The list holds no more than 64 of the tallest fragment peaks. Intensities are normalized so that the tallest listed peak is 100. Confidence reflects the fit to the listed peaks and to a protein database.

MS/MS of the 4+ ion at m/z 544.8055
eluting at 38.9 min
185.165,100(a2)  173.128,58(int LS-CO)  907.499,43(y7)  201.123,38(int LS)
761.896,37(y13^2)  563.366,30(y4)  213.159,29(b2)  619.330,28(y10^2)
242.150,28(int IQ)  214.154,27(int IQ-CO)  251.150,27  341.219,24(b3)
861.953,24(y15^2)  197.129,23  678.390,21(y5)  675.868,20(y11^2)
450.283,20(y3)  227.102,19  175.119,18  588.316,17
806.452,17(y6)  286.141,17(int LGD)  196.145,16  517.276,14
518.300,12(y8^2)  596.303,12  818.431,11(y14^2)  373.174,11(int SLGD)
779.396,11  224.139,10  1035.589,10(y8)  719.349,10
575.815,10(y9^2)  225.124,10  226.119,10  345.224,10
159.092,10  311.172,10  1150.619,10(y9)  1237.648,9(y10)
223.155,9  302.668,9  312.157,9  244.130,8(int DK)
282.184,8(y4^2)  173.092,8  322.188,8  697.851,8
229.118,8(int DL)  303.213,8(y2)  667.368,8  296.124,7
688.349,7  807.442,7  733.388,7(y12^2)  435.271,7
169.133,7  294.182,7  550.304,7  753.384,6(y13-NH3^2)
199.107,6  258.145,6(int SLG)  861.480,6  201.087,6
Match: VIQLSLGDLSDKTQDIFRK
Posterior probability: 99%
Explained intensity: 66%
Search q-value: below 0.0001

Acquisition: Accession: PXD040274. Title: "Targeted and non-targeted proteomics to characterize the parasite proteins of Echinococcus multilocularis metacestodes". The sample was sourced from Echinococcus multilocularis. Experimental condition: material: metacestode vesicle tissue; method: nanoLC C18, Q Exactive, data-dependent label-free. Proteolysis: trypsin. Method used for fragmentation: HCD.